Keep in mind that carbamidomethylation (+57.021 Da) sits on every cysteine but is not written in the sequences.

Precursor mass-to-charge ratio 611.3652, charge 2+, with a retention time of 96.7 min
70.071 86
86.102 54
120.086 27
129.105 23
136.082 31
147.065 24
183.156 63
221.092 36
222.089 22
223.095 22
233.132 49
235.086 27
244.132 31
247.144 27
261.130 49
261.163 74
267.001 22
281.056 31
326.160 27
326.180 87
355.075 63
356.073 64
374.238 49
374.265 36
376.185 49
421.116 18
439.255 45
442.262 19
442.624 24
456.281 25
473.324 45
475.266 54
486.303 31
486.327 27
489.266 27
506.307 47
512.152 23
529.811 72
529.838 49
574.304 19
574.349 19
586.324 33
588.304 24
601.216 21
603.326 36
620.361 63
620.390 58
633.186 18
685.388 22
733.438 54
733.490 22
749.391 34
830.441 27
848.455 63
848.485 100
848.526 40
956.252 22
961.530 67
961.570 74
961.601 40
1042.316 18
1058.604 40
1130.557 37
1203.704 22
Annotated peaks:
- y2, 261.163
- y3, 374.238
- y4, 473.324
- y5, 620.390
- y6, 733.438
- y7, 848.485
- y8, 961.570
- y9, 1058.604
- y9(2+), 529.811
- b2, 261.130
- b6, 749.391
- b7, 848.455
- b8, 961.530
- y1-H2O, 129.105
- y2-NH3, 244.132
- y4-NH3, 456.281
- b7-H2O, 830.441
- a2, 233.132
- DIF internal, 376.185
- PLDI internal, 439.255
- LDIF internal, 489.266
- PLDIF internal, 586.324
- PLDIFV internal, 685.388
Possible sequences: {"YPLDIFVLNK": "99%"}
Chemical formula: C60H92N12O15
Mass error: +28.9 ppm
Intensity explained: 43%
Cleavages seen: 8 of 9
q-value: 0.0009
Residues the ladder does not order: N9-K10

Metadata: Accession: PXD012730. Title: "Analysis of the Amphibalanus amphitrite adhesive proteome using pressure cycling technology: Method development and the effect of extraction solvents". Sample: Amphibalanus amphitrite. Sample conditions: material: adhesive (gummy glue). The protease here was trypsin. Instrument of acquisition: TripleTOF 5600.